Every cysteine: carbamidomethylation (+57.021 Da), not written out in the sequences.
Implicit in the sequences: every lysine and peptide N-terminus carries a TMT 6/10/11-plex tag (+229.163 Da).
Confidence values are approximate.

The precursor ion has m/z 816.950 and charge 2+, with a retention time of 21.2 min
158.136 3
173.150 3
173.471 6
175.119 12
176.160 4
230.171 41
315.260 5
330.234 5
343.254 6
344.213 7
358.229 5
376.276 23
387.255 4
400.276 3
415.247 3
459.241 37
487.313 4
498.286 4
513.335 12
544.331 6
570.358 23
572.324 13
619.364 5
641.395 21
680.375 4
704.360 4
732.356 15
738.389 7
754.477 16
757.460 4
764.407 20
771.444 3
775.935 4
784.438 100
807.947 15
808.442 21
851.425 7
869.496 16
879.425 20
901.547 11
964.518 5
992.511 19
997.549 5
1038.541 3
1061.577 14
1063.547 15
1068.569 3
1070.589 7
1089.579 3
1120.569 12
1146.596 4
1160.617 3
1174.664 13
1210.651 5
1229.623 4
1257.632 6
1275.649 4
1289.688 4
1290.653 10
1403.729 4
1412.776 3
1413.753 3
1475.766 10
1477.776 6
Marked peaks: whole tag at 230.171, p-NH3²⁺ at 808.442, y6 at 764.407, y7 at 879.425, y8 at 992.511, b7 at 869.496, b6 at 754.477, p-H2O²⁺ at 807.947, y1 at 175.119, y12 at 1290.653, b1 at 343.254, b4 at 544.331, b8 at 997.549, a1 at 315.260, y10 at 1146.596, b3 at 487.313, b2 at 400.276, y9 at 1089.579, b9 at 1160.617
Putative peptide: LGSGPLDQYQAVR (prob. 99%)
PTMs: only the fixed ones
Formula: C69[13C]4H118N19[15N]O22
Bond coverage: 10 of 12
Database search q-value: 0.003
From protein: ACT domain-containing protein (CHLRE_18g749447v5, A0A2K3CNJ5)
Location: 682-694
Protein's organism: Chlamydomonas reinhardtii
Measured neutral mass: 1631.885 Da
Residues the ladder does not order: Q10-V12
Apparently also in the isolation window: NDICFLAGHK, 2+, precursor 816.95. Ions: y1 at 376.276, b2 at 459.241, y2 at 513.335, y3 at 570.358, b3 at 572.324, y4 at 641.395, b4 at 732.356, y6 at 901.547, y7 at 1061.577, b7 at 1063.547, b8 at 1120.569, y8 at 1174.664, b9 at 1257.632, y9 at 1289.688

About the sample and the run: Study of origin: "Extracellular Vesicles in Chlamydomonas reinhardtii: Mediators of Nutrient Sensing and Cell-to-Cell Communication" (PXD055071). Origin (species): Chlamydomonas reinhardtii. Experimental condition: material: extracellular vesicles from culture medium. Cleaved with trypsin. These are HCD spectra acquired on Orbitrap Fusion.